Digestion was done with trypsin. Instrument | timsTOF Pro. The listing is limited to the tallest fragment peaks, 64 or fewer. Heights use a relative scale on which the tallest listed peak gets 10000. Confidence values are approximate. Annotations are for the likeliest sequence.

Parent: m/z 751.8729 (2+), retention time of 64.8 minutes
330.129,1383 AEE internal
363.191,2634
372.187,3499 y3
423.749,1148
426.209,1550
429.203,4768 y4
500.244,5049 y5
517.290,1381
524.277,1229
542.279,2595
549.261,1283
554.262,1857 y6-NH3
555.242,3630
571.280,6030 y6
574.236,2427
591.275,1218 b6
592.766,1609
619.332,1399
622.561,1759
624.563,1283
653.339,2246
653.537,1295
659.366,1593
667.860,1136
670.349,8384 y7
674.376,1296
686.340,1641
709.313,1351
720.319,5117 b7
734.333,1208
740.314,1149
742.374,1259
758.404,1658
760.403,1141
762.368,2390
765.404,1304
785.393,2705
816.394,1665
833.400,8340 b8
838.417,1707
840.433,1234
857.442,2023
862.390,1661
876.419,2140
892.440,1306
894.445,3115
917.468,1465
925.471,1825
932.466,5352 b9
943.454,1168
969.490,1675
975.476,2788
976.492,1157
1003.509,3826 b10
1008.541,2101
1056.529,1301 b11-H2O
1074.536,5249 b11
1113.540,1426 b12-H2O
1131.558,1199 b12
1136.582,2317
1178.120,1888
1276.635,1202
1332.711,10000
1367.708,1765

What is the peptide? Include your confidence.
  FSGVAEEIVAAGPQQ - 99%

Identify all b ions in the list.
b6, b7, b8, b9, b10, b11 and b12.

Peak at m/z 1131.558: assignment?
m/z 1131.558 corresponds to b12, i.e. the first 12 residues (FSGVAEEIVAAG), charge 1+.

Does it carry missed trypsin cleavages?
Zero.

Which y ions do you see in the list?
y3, y4, y5, y6 and y7.